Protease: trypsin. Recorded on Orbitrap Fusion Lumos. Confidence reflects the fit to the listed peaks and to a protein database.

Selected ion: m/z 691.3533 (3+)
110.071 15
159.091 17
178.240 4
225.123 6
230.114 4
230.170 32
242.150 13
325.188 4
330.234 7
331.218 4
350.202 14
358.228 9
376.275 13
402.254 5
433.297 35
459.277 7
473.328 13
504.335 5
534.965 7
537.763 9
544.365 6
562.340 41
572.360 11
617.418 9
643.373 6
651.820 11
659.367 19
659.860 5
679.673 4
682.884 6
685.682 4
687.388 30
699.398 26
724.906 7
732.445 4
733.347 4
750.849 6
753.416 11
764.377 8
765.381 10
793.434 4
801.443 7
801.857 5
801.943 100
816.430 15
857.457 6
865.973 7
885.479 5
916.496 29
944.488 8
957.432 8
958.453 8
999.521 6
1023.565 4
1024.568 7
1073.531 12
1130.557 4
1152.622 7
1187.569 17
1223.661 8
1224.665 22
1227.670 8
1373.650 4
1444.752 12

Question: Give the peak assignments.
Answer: 562.340 y3, 433.297 y2, 230.170 whole tag, 687.388 b5, 916.496 a7, 699.398 y4, 1187.569 b9, 159.091 imm. W, 110.071 imm. H, 816.430 b6, 350.202 y4++, 242.150 AGI internal, 376.275 y1, 1073.531 b8, 572.360 b4, 944.488 b7, 459.277 b3, 750.849 y10++, 999.521 y6, 544.365 a4, 402.254 b2, 885.479 y5, 1373.650 b10, 331.218 b1, 685.682 precursor-NH3+++

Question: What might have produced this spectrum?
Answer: [+229.1629]-TAGIDEQENWHEGK[+229.1629], probability 99%
Likely co-fragmented peptide: [+229.1629]-QYQDLGAK[+229.1629], 2+, precursor 690.90. Ions: 504.335 y3, 617.418 y4, 732.445 y5, 764.377 b4, 1023.565 y7